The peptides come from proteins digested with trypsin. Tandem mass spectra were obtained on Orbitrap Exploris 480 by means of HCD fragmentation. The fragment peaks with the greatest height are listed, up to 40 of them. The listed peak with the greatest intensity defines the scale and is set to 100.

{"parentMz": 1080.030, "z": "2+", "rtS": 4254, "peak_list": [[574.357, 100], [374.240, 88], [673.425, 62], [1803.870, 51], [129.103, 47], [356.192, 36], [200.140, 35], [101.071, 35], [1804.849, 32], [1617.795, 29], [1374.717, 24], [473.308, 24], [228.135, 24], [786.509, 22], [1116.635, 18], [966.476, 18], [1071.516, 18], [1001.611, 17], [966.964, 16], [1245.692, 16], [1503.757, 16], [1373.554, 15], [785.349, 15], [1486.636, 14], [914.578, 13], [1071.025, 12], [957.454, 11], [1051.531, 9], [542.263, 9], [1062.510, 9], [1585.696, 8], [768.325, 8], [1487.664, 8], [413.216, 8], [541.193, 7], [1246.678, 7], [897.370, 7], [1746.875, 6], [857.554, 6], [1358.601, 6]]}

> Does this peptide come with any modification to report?
Negative.

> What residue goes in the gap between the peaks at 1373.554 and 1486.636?
With a residue mass of 113.084, leucine or isoleucine (L/I) matches the gap of 113.082.

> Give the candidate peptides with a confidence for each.
NLQGENEEEDSGAIVTVKGGL, near certain, 99%

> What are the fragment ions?
374.240 [y4]; 473.308 [y5]; 574.357 [y6]; 673.425 [y7]; 786.509 [y8]; 857.554 [y9]; 914.578 [y10]; 1001.611 [y11]; 1116.635 [y12]; 1245.692 [y13]; 1374.717 [y14]; 1503.757 [y15]; 1617.795 [y16]; 1803.870 [y18]; 966.476 [y19^2+]; 228.135 [b2]; 356.192 [b3]; 413.216 [b4]; 542.263 [b5]; 785.349 [b7]; 1373.554 [b13]; 1486.636 [b14]; 1585.696 [b15]; 957.454 [b18^2+]; 768.325 [b7-NH3]; 897.370 [b8-NH3]; 200.140 [a2]; 1071.025 [p-H2O^2+]; 1071.516 [p-NH3^2+]; 101.071 [Imm-Q]

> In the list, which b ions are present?
b2, b3, b4, b5, b7, b13, b14, b15 and b18.

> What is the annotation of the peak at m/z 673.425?
m/z 673.425 is identified as y7, representing the last 7 residues (VTVKGGL), charge 1+.

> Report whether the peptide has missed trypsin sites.
Cleavage did not occur after K18; the total is 1.